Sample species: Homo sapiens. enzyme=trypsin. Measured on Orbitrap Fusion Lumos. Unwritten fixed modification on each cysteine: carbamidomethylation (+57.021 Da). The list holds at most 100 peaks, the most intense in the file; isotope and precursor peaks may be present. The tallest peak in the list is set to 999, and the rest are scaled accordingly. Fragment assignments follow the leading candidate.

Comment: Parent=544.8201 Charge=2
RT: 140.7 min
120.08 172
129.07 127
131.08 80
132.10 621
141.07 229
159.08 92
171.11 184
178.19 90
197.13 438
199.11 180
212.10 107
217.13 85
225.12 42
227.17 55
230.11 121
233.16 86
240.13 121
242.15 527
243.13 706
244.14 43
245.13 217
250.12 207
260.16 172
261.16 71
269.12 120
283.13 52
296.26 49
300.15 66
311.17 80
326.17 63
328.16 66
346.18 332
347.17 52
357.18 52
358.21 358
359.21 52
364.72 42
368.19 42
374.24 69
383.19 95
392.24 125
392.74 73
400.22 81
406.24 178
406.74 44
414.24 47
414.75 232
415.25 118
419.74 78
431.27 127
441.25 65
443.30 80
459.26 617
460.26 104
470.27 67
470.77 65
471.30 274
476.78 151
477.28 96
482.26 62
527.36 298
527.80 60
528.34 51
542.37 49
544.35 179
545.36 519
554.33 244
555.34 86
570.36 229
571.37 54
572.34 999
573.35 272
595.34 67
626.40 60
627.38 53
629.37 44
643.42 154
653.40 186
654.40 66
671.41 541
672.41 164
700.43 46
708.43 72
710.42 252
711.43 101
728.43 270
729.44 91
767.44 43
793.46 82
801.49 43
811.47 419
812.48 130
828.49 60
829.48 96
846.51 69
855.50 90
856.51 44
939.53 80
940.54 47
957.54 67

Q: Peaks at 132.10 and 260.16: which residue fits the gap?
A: The spacing comes out at 128.06. That corresponds to glutamine (Q), residue mass 128.06.

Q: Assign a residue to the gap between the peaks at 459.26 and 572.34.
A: Difference 113.08, in line with leucine or isoleucine (L/I) (residue mass 113.08).

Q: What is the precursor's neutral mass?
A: 1087.626 Da, calculated as (m/z − 1.00728) × 2.

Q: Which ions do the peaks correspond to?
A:
120.08 immonium F
131.08 int GT-CO
132.10 y1
141.07 int GT-H2O
159.08 int GT
171.11 a2
199.11 b2
212.10 int TQ-H2O
217.13 int PF-CO
227.17 int LL
230.11 int TQ
233.16 int FL-CO
242.15 y2-H2O
243.13 y2-NH3
244.14 y2-NH3 13C
245.13 int PF
260.16 y2
261.16 int FL
328.16 b3-H2O
346.18 b3
358.21 int PFL
359.21 int PFL 13C
374.24 int FLL
400.22 y4-H2O
431.27 a4
441.25 b4-H2O
459.26 b4
460.26 b4 13C
471.30 int PFLL
544.35 a5
554.33 b5-H2O
555.34 b5-H2O 13C
570.36 int PFLLV
571.37 int PFLLV 13C
572.34 b5
573.35 b5 13C
627.38 int PFLLVG
643.42 a6
653.40 b6-H2O
671.41 b6
672.41 b6 13C
710.42 b7-H2O
711.43 b7-H2O 13C
728.43 b7
729.44 b7 13C
801.49 a8
811.47 b8-H2O
812.48 b8-H2O 13C
829.48 b8
939.53 b9-H2O
940.54 b9-H2O 13C
957.54 b9

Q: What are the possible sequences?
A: TPFLLVGTQI (confident, 99%)